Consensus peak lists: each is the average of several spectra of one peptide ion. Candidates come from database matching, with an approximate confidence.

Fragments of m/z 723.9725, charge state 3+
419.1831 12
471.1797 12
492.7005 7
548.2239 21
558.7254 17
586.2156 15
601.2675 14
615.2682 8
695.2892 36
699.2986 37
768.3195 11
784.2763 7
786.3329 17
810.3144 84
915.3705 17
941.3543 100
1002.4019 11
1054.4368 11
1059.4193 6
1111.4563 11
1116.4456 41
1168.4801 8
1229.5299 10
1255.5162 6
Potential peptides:
  GHDEFLSESGGIMDFEEDR (99%)
Modified residues: none; Theoretical neutral mass: 2168.8957 Da; Matched intensity: 96%; Backbone bonds with an ion: 12 of 18; Residues whose order the peaks leave open: G1-F5, E17-R19
Matched peaks: 419.1831 (y3); 471.1797 (y7²⁺); 492.7005 (b9-H2O²⁺); 548.2239 (y4); 558.7254 (b11²⁺); 586.2156 (b5); 615.2682 (b12²⁺); 695.2892 (y5); 699.2986 (b6); 768.3195 (b7-H2O); 786.3329 (b7); 810.3144 (y6); 915.3705 (b8); 941.3543 (y7); 1002.4019 (b9); 1054.4368 (y8); 1059.4193 (b10); 1111.4563 (y9); 1116.4456 (b11); 1168.4801 (y10); 1229.5299 (b12); 1255.5162 (y11)

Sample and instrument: Origin (species): Zea mays. Precursor fragmentation: CID.